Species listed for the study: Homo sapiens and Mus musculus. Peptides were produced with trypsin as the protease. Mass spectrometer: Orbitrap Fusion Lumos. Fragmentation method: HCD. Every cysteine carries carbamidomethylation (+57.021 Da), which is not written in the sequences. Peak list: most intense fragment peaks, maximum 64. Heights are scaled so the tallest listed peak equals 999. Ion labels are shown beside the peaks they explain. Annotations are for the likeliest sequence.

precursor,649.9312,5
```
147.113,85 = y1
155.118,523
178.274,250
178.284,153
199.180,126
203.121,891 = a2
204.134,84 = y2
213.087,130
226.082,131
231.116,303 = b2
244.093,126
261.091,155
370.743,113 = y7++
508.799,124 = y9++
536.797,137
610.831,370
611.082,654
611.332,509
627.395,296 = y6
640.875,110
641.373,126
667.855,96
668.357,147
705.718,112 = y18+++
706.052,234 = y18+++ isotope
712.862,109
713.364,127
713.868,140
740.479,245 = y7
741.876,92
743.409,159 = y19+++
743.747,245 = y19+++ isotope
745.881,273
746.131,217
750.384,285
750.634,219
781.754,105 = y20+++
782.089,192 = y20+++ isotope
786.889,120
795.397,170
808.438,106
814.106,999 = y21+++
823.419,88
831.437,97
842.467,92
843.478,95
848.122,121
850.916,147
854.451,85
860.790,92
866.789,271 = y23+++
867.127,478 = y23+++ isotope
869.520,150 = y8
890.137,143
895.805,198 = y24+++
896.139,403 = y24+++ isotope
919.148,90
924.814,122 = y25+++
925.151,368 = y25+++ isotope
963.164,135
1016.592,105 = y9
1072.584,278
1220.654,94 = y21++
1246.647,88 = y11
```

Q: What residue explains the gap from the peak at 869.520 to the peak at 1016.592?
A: Measured gap 147.072 versus residue mass 147.068: a match to phenylalanine (F).

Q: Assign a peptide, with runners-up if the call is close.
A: VMENSSGTPDILTRHFTIDDFEIGRPLGK
Probability: 99%

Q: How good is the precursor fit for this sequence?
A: The computed m/z is 649.9310; the error is therefore +0.3 ppm.